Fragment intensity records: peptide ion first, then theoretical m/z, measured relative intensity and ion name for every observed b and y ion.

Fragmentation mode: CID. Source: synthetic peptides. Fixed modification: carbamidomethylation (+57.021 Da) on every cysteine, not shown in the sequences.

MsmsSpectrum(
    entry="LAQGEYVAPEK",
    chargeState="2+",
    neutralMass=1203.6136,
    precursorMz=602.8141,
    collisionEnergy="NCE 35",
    mz=[185.128, 276.155, 313.187, 370.208, 373.208, 444.245, 499.251, 510.753, 543.314, 546.272, 662.314, 706.377, 761.383, 832.420, 835.420, 892.441, 929.473, 1020.500, 1058.515, 1091.537],
    rel=[0.04, 0.02, 0.11, 0.03, 0.66, 0.81, 0.10, 1.00, 0.21, 0.14, 0.08, 0.32, 0.34, 0.43, 0.12, 0.79, 0.01, 0.24, 0.07, 0.05],
    annotation=["b2", "y2", "b3", "b4", "y3", "y4", "b5", "y9^2", "y5", "y10^2", "b6", "y6", "b7", "b8", "y7", "y8", "b9", "y9", "b10", "y10"]
)

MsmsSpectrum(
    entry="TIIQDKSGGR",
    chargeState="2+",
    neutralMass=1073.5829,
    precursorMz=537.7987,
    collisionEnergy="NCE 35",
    mz=[175.119, 215.139, 289.162, 328.223, 374.191, 376.194, 422.232, 430.733, 450.743, 456.282, 487.275, 504.289, 571.309, 619.316, 699.404, 747.374, 786.436, 843.457, 860.458, 900.479],
    rel=[0.05, 0.14, 0.03, 0.06, 0.05, 0.12, 0.03, 1.00, 0.02, 0.02, 0.07, 0.21, 0.06, 0.23, 0.01, 0.32, 0.02, 0.04, 0.36, 0.04],
    annotation=["y1", "b2", "y3", "b3", "y7^2", "y4", "b8^2", "y8^2", "b9^2", "b4", "y9^2", "y5", "b5", "y6", "b6", "y7", "b7", "b8", "y8", "b9"]
)

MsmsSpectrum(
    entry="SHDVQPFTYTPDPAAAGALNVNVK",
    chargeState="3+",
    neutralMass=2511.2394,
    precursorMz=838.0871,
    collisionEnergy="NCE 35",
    mz=[246.181, 284.130, 287.171, 340.125, 360.224, 406.190, 439.194, 443.261, 456.714, 459.293, 478.780, 514.298, 538.246, 562.825, 567.252, 573.336, 588.770, 620.338, 637.296, 664.305, 668.865, 686.420, 694.810, 719.388, 743.336, 757.457, 778.854, 800.920, 811.373, 814.478, 849.892, 851.444, 878.402, 885.515, 912.421, 913.921, 924.978, 956.552, 970.463, 973.505, 1027.589, 1037.534, 1075.484, 1077.019, 1087.068, 1124.642, 1134.040, 1144.582, 1176.532, 1183.574, 1213.111, 1239.669, 1273.585, 1336.722, 1388.612, 1437.770, 1556.702],
    rel=[0.02, 0.02, 0.01, 0.02, 0.06, 0.02, 0.04, 0.02, 0.05, 0.02, 0.01, 0.04, 0.10, 0.25, 0.20, 0.16, 0.12, 0.02, 0.03, 0.04, 0.56, 0.23, 0.09, 0.38, 0.07, 0.12, 0.12, 0.27, 0.14, 1.00, 0.19, 0.04, 0.10, 0.31, 0.08, 0.27, 0.07, 0.15, 0.26, 0.35, 0.09, 0.03, 0.16, 0.13, 0.08, 0.19, 0.07, 0.02, 0.34, 0.14, 0.01, 0.03, 0.01, 0.30, 0.10, 0.04, 0.02],
    annotation=["y2", "b5^2", "y5^2", "b3", "y3", "b7^2", "b4", "y9^2", "b8^2", "y4", "y10^2", "y11^2", "b9^2", "y12^2", "b5", "y5", "b10^2", "y13^2", "b11^2", "b6", "y14^2", "y6", "b12^2", "y15^2", "b13^2", "y7", "b14^2", "y16^2", "b7", "y8", "b16^2", "y17^2", "b17^2", "y9", "b8", "b18^2", "y18^2", "y10", "b19^2", "y19^2", "y11", "y20^2", "b9", "b21^2", "y21^2", "y12", "b22^2", "y22^2", "b10", "b23^2", "y23^2", "y13", "b11", "y14", "b12", "y15", "b14"]
)

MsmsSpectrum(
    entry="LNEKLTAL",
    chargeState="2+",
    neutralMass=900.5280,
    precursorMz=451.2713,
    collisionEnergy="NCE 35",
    mz=[132.102, 203.139, 228.134, 243.140, 304.187, 350.205, 357.177, 385.724, 394.729, 417.271, 485.272, 545.366, 598.356, 674.408, 699.404, 770.441, 788.451],
    rel=[0.11, 0.20, 0.41, 0.02, 0.08, 0.01, 0.12, 0.28, 1.00, 0.05, 0.04, 0.19, 0.10, 0.90, 0.29, 0.71, 0.24],
    annotation=["y1", "y2", "b2", "b4^2", "y3", "b6^2", "b3", "b7^2", "y7^2", "y4", "b4", "y5", "b5", "y6", "b6", "b7", "y7"]
)

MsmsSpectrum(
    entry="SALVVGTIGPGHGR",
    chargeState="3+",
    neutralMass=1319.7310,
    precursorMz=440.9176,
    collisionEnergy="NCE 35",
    mz=[159.076, 185.103, 213.614, 262.140, 272.160, 290.651, 347.193, 371.229, 397.717, 426.221, 470.297, 475.762, 523.274, 525.296, 527.319, 580.295, 581.838, 617.357],
    rel=[0.09, 0.02, 0.03, 0.04, 0.15, 0.04, 0.02, 0.19, 0.03, 0.43, 0.10, 0.55, 0.02, 0.64, 0.02, 0.02, 1.00, 0.01],
    annotation=["b2", "y3^2", "y4^2", "y5^2", "b3", "y6^2", "y7^2", "b4", "y8^2", "y4", "b5", "y10^2", "y5", "y11^2", "b6", "y6", "y12^2", "y13^2"]
)

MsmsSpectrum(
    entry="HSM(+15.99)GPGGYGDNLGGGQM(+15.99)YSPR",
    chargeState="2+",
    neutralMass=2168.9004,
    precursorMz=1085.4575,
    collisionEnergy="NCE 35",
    mz=[803.314, 871.384, 899.894, 911.404, 968.425, 973.412, 975.362, 1016.928, 1195.552, 1202.490, 1367.601, 1741.760, 1798.781],
    rel=[0.11, 0.11, 0.33, 0.33, 0.44, 0.33, 0.89, 0.56, 1.00, 0.11, 0.33, 0.11, 0.33],
    annotation=["b8", "y17^2", "y18^2", "y8", "y9", "y19^2", "b10", "y20^2", "y11", "b12", "y13", "y17", "y18"]
)

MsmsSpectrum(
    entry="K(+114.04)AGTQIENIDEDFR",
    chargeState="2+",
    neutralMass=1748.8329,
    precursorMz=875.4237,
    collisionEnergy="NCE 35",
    mz=[314.182, 322.187, 371.204, 437.214, 454.709, 472.251, 566.257, 600.310, 639.802, 657.320, 681.284, 713.394, 714.834, 718.836, 754.355, 788.368, 794.368, 842.437, 908.411, 956.480, 1037.453, 1069.564, 1150.537, 1184.591, 1278.596, 1313.633, 1379.644, 1428.660, 1436.665, 1507.702, 1575.729],
    rel=[0.20, 0.91, 0.09, 0.19, 0.07, 0.12, 0.41, 0.22, 0.03, 0.03, 0.80, 0.43, 0.08, 0.02, 0.04, 0.04, 0.30, 0.44, 0.68, 0.13, 1.00, 0.40, 0.66, 0.30, 0.31, 0.11, 0.17, 0.58, 0.86, 0.10, 0.09],
    annotation=["b2", "y2", "b3", "y3", "y7^2", "b4", "y4", "b5", "y10^2", "b11^2", "y5", "b6", "b12^2", "y12^2", "y13^2", "b13^2", "y6", "b7", "y7", "b8", "y8", "b9", "y9", "b10", "y10", "b11", "y11", "b12", "y12", "y13", "b13"]
)

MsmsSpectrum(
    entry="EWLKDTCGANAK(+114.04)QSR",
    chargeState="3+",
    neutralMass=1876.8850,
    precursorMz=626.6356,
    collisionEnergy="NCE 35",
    mz=[262.151, 279.158, 316.129, 316.677, 336.671, 352.196, 387.195, 390.210, 409.217, 429.213, 444.736, 467.210, 473.247, 495.721, 531.240, 553.262, 557.308, 588.261, 603.786, 632.347, 661.299, 672.335, 703.385, 725.347, 744.849, 773.383, 781.889, 808.878, 817.427, 852.394, 874.928, 888.465, 933.413, 945.486, 990.435, 1061.472, 1105.517, 1175.515, 1246.552],
    rel=[0.24, 0.01, 0.09, 0.19, 0.03, 0.23, 0.04, 0.67, 0.46, 0.09, 0.15, 0.05, 0.15, 0.04, 0.06, 0.17, 0.11, 0.32, 0.39, 0.45, 0.37, 0.13, 0.47, 0.51, 0.15, 0.21, 1.00, 0.13, 0.52, 0.08, 0.07, 0.05, 0.04, 0.13, 0.03, 0.06, 0.05, 0.03, 0.03],
    annotation=["y2", "b4^2", "b2", "y4^2", "b5^2", "y5^2", "b6^2", "y3", "y6^2", "b3", "y7^2", "b7^2", "y8^2", "b8^2", "b9^2", "y9^2", "b4", "b10^2", "y10^2", "y4", "y11^2", "b5", "y5", "y12^2", "b12^2", "b6", "y13^2", "b13^2", "y6", "b14^2", "y14^2", "y7", "b7", "y8", "b8", "b9", "y9", "b10", "b11"]
)

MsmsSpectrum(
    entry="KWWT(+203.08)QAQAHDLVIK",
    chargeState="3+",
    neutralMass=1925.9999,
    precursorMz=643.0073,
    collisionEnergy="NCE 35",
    mz=[260.197, 315.182, 359.265, 362.721, 398.240, 462.269, 467.227, 472.349, 497.788, 501.261, 502.745, 561.817, 566.775, 587.376, 602.293, 670.823, 713.880, 724.435, 728.336, 784.878, 795.472, 805.388, 806.920, 834.412, 890.954, 899.960, 923.531, 933.446, 994.568, 1122.627, 1203.579],
    rel=[0.08, 0.04, 0.05, 0.06, 0.06, 0.03, 0.05, 0.24, 0.07, 0.08, 0.03, 0.07, 0.05, 0.17, 0.08, 0.03, 0.05, 0.22, 0.10, 0.08, 0.22, 0.02, 0.15, 0.11, 0.14, 1.00, 0.10, 0.01, 0.06, 0.06, 0.01],
    annotation=["y2", "b2", "y3", "y6^2", "y7^2", "y8^2", "b5^2", "y4", "y9^2", "b3", "b6^2", "y10^2", "b7^2", "y5", "b8^2", "b9^2", "y11^2", "y6", "b10^2", "b11^2", "y7", "b4", "y12^2", "b12^2", "b13^2", "y13^2", "y8", "b5", "y9", "y10", "b8"]
)

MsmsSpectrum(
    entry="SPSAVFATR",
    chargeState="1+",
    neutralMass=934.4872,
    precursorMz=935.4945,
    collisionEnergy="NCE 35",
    mz=[276.167, 343.161, 347.204, 442.230, 494.272, 589.298, 593.341, 660.335, 664.378, 751.410, 761.383, 848.462],
    rel=[0.05, 0.19, 0.08, 0.55, 0.26, 0.30, 0.14, 0.41, 0.33, 1.00, 0.24, 0.18],
    annotation=["y2", "b4", "y3", "b5", "y4", "b6", "y5", "b7", "y6", "y7", "b8", "y8"]
)

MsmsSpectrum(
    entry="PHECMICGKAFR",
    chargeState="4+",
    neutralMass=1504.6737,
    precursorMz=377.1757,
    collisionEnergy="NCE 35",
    mz=[175.119, 197.116, 235.119, 246.795, 261.163, 262.600, 284.490, 289.674, 322.187, 328.120, 364.162, 369.689, 381.514, 393.224, 395.505, 424.528, 426.231, 444.528, 464.677, 470.214, 491.752, 521.319, 524.192, 557.236, 571.767, 578.341, 655.233],
    rel=[0.04, 0.01, 0.15, 0.02, 0.01, 0.08, 0.04, 0.13, 0.03, 0.06, 0.05, 0.48, 0.02, 0.06, 0.01, 0.06, 1.00, 0.05, 0.04, 0.06, 0.24, 0.02, 0.16, 0.01, 0.03, 0.04, 0.08],
    annotation=["y1", "y3^2", "b2", "y6^3", "y4^2", "b4^2", "y7^3", "y5^2", "y2", "b5^2", "b3", "y6^2", "y9^3", "y3", "b10^3", "y10^3", "y7^2", "b11^3", "b7^2", "y11^3", "y8^2", "y4", "b4", "b9^2", "y9^2", "y5", "b5"]
)

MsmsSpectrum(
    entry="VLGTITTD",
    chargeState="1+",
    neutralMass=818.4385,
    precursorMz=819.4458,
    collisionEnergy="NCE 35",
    mz=[235.092, 270.181, 336.140, 371.229, 449.224, 484.313, 550.272, 585.361, 607.293, 686.408, 720.377],
    rel=[0.03, 0.02, 0.12, 0.33, 0.20, 1.00, 0.12, 0.38, 0.37, 0.38, 0.08],
    annotation=["y2", "b3", "y3", "b4", "y4", "b5", "y5", "b6", "y6", "b7", "y7"]
)

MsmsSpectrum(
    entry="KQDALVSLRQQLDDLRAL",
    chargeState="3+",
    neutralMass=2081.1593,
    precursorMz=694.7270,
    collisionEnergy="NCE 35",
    mz=[359.240, 372.188, 443.225, 472.324, 506.301, 556.309, 587.351, 614.344, 634.359, 655.377, 670.886, 702.378, 714.402, 742.409, 748.415, 763.936, 805.928, 815.462, 820.478, 855.493, 855.997, 913.510, 977.539, 1071.579],
    rel=[0.02, 0.03, 0.02, 0.57, 0.01, 0.03, 0.13, 0.02, 0.02, 0.04, 0.05, 0.02, 0.18, 0.01, 0.11, 0.36, 0.66, 0.02, 0.16, 0.02, 0.31, 0.67, 1.00, 0.01],
    annotation=["y3", "b3", "b4", "y4", "b9^2", "b5", "y5", "y10^2", "b11^2", "b6", "y11^2", "y6", "y12^2", "b7", "b13^2", "y13^2", "b14^2", "y7", "y14^2", "b8", "y15^2", "y16^2", "y17^2", "y9"]
)